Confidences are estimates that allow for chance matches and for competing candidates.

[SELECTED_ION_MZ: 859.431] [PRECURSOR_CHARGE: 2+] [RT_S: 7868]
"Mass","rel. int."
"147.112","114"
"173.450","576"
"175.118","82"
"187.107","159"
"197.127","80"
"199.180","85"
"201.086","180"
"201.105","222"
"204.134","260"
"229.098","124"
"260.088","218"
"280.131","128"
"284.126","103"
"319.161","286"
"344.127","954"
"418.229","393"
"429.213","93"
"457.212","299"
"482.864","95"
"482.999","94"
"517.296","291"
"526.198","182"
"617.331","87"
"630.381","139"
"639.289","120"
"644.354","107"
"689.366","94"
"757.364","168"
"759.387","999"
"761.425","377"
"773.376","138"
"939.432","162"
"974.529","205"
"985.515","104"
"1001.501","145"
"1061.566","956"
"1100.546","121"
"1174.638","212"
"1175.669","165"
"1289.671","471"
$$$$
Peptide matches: {"EAPMDISNVMLVVDGK": "firm, 99%"}
PTMs: none
Elemental formula: C73H124N18O25S2
Intensity explained: 74%
Protein's organism: [Clostridium] asparagiforme
Neutral mass: 1716.847 Da
Fragment annotation: 147.112: y1 | 187.107: y2-NH3 | 201.086: b2 | 201.105: int PM-CO | 204.134: y2 | 229.098: int PM | 280.131: b3-H2O | 319.161: y3 | 344.127: int PMD | 418.229: y4 | 457.212: int PMDI | 517.296: y5 | 526.198: b5-H2O | 630.381: y6 | 639.289: b6-H2O | 759.387: y14++ | 761.425: y7 | 939.432: b9-H2O | 974.529: y9 | 1061.566: y10 | 1174.638: y11 | 1289.671: y12

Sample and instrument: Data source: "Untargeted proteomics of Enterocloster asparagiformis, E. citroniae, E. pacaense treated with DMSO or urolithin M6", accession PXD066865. Digested with trypsin. Acquisition instrument: Orbitrap Fusion.